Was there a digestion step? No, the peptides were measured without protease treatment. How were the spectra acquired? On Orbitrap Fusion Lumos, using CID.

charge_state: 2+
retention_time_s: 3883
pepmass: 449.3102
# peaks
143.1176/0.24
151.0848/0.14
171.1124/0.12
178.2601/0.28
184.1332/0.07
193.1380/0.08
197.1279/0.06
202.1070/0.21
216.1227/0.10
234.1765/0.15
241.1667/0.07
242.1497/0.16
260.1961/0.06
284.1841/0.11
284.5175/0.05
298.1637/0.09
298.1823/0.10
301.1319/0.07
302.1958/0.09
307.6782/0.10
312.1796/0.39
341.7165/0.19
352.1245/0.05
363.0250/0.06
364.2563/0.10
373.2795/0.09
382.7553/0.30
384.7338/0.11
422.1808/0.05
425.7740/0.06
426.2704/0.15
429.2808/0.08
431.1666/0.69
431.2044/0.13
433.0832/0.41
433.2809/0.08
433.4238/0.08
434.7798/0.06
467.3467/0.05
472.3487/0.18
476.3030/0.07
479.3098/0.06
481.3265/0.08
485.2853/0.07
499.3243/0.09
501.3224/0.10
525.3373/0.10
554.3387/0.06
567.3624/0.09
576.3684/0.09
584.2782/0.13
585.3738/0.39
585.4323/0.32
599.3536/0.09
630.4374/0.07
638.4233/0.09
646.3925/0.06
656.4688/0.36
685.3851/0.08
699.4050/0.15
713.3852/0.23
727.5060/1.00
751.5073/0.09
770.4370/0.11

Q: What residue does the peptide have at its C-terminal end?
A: Lysine (K).

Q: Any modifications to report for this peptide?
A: No, none to report.

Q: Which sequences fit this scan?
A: GLAALVILK (0.99)

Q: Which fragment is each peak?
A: 727.5060 is y7 | 656.4688 is y6 | 585.4323 is y5 | 143.1176 is a2 | 472.3487 is y4 | 242.1497 is b3 | 426.2704 is b5 | 171.1124 is b2 | 525.3373 is b6 | 364.2563 is y7++ | 638.4233 is b7 | 373.2795 is y3 | 751.5073 is b8 | 260.1961 is y2

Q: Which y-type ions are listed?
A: y2, y3, y4, y5, y6 and y7.

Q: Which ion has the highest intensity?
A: The identity of the m/z 727.5060 peak is y7: the last 7 residues (AALVILK), charge 1+.

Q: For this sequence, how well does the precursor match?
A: Theoretical m/z 449.3102; mass error 0.0 ppm.

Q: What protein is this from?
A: Protein farnesyltransferase subunit beta (FNTB, P49356), residues 255 to 263.